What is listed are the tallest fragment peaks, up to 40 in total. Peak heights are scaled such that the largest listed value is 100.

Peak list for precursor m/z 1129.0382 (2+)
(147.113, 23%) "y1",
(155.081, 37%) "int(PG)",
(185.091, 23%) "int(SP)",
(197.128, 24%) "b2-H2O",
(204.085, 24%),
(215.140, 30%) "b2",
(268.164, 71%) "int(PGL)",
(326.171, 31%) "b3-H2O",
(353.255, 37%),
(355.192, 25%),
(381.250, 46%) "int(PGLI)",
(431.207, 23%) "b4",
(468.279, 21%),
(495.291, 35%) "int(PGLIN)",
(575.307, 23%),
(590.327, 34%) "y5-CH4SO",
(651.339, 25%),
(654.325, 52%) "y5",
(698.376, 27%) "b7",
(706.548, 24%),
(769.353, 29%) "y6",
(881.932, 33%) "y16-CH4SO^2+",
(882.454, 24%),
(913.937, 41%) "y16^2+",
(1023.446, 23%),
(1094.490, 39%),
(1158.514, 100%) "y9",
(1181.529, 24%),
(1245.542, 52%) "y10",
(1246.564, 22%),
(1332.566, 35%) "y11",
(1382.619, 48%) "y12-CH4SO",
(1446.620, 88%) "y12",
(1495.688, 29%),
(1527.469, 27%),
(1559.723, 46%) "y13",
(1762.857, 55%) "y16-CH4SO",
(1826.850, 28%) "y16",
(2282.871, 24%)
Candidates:
  LTESPGLINSSPYEDGW(kyn)M(ox)IK, probability 85%
Chemical formula: C99H153N23O35S; Calculated mass: 2256.0620 Da; Error: -0.1 ppm; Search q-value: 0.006; Precursor neutral mass: 2256.062 Da; Stretches of unproven order: L1-T2, E3-S4, P5-L7, P12-E14, G16-I19

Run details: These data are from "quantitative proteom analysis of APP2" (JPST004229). Sample: Arabidopsis thaliana. The proteins were cleaved with trypsin. The instrument was Orbitrap Exploris 480, and the fragmentation method was HCD.